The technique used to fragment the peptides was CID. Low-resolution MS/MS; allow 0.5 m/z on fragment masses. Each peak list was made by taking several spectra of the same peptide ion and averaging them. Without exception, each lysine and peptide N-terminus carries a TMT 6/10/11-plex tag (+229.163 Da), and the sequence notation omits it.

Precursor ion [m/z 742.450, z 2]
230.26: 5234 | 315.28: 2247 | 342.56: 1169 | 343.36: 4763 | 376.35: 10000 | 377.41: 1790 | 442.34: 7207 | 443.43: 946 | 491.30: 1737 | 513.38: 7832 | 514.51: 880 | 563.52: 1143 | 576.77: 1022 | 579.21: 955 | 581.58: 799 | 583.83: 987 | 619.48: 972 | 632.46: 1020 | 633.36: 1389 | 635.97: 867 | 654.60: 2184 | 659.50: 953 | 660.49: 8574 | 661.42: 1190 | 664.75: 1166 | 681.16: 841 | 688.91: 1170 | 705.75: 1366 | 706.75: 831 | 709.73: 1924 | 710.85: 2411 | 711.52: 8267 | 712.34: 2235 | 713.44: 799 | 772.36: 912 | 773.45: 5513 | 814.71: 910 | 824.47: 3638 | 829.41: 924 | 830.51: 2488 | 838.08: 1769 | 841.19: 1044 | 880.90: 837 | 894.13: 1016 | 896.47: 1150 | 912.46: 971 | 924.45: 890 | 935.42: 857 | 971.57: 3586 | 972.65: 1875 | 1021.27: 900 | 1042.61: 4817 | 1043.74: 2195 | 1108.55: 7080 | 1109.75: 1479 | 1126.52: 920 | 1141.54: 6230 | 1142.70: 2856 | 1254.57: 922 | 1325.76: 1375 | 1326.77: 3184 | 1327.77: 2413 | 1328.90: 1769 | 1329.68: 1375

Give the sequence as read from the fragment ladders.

The precursor at m/z 742.450 with charge 2+ has a neutral mass of 1482.885 Da.

y-ion ladder, read starting at the C-terminus, from H2O plus a proton (19.018):
y1 376.35: +357.33 = K(+229.16)
y2 491.30: +114.95 = D
y4 711.52: +220.22 = possibly G + Y
y5 824.47: +112.95 = L/I
y6 971.57: +147.10 = F
y7 1042.61: +71.04 = A
y8 1141.54: +98.93 = V
Step from the last y ion to MH+: 342.35 = L/I with the terminal +229.16

b-ion ladder, read starting at the N-terminus, from a single proton (1.007):
b1 343.36: +342.35 = L/I with the terminal +229.16
b2 442.34: +98.98 = V
b3 513.38: +71.04 = A
b4 660.49: +147.11 = F
b5 773.45: +112.96 = L/I
b6 830.51: +57.06 = G
b8 1108.55: +278.04 = possibly D + Y, or F + M, or M + M(+15.99)
Interval from the last b ion to the full peptide (MH+ less H2O): 357.33 = K(+229.16)

From b 830.51, y 491.30 and the neutral mass: 163.09 = Y

Peptide matched to the spectrum: IVAFLGYDK, computed mass 1482.885 Da. The steps do not tell L from I, so the letters chosen there are not shown by the ladders.

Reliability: high
Assigned peaks: y1 (376.35) | y2 (491.30) | y4 (711.52) | y5 (824.47) | y6 (971.57) | y7 (1042.61) | y8 (1141.54) | b1 (343.36) | b2 (442.34) | b3 (513.38) | b4 (660.49) | b5 (773.45) | b6 (830.51) | b8 (1108.55) | a1 (315.28) | a4 (632.46) | y1 13C (377.41) | b2 13C (443.43) | b3 13C (514.51) | b4 13C (661.42) | y4 13C (712.34) | y6 13C (972.65) | y7 13C (1043.74) | b8 13C (1109.75) | y8 13C (1142.70)